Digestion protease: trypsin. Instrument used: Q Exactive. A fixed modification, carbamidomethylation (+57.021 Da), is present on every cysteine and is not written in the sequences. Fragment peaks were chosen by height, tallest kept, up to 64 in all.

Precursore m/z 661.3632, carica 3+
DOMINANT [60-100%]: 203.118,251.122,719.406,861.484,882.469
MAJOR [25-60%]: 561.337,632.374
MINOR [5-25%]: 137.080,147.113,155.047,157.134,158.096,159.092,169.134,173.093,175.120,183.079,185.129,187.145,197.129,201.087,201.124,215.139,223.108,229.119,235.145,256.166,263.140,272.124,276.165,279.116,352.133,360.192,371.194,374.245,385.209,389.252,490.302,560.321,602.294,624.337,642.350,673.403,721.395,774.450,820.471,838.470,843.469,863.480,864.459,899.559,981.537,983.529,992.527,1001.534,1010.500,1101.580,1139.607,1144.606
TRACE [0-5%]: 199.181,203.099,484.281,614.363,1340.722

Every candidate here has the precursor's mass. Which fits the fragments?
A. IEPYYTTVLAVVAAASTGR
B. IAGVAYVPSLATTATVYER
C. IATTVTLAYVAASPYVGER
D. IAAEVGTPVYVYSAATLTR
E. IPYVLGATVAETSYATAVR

D, sequence IAAEVGTPVYVYSAATLTR. The b and y ion matches total 1 for A, 2 for B, 2 for C, 19 for D and 1 for E.

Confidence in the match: 90%
Marked peaks: a2 at 157.134 | int(PV-CO) at 169.134 | int(AT) at 173.093 | y1 at 175.120 | int(AE-H2O) at 183.079 | b2 at 185.129 | int(TL-CO) at 187.145 | int(PV) at 197.129 | int(AE) at 201.087 | int(EV-CO) at 201.124 | int(TL) at 215.139 | int(EV) at 229.119 | int(VY-CO) at 235.145 | b3 at 256.166 | int(VY) at 263.140 | int(AAE) at 272.124 | y2 at 276.165 | int(PVY) at 360.192 | int(AAEV) at 371.194 | b4 at 385.209 | y3 at 389.252 | b5 at 484.281 | y4 at 490.302 | y5 at 561.337 | y6-H2O at 614.363 | b7-H2O at 624.337 | y6 at 632.374 | b7 at 642.350 | y7 at 719.406 | y13++ at 721.395 | b9 at 838.470 | y8-H2O at 864.459 | y8 at 882.469 | y9 at 981.537 | b10-H2O at 983.529 | b10 at 1001.534 | y10 at 1144.606 | y12 at 1340.722